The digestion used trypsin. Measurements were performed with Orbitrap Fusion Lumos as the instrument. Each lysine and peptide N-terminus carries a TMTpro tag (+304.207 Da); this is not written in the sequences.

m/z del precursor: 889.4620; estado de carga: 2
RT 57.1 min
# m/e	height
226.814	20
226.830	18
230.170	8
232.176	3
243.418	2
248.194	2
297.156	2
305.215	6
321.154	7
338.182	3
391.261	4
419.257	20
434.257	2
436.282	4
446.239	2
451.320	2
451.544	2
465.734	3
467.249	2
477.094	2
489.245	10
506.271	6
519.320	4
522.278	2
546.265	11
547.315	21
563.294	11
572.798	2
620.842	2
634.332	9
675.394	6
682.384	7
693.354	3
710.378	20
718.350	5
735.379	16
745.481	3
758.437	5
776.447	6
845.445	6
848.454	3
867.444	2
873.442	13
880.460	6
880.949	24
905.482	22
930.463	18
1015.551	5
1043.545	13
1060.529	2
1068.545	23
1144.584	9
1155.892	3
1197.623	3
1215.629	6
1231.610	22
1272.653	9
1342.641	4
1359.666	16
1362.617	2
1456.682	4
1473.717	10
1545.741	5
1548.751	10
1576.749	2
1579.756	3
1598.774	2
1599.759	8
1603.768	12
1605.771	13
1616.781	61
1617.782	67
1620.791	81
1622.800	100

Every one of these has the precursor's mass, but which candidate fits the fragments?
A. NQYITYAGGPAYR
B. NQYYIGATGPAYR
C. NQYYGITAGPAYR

C, namely NQYYGITAGPAYR.

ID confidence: very strong
Ion assignments: int. AGPA (297.156), whole tag (305.215), y2-NH3 (321.154), y2 (338.182), a1 (391.261), b1 (419.257), y4-NH3 (489.245), y4 (506.271), a2 (519.320), y5-NH3 (546.265), b2 (547.315), y5 (563.294), y6 (634.332), a3 (682.384), b3-NH3 (693.354), b3 (710.378), y7-NH3 (718.350), y7 (735.379), a4 (845.445), y8 (848.454), b4 (873.442), p-H2O²⁺ (880.460), p-NH3²⁺ (880.949), y9 (905.482), b5 (930.463), a6 (1015.551), b6 (1043.545), y10 (1068.545), b7 (1144.584), b8-H2O (1197.623), b8 (1215.629), y11 (1231.610), b9 (1272.653), y12-NH3 (1342.641), y12 (1359.666)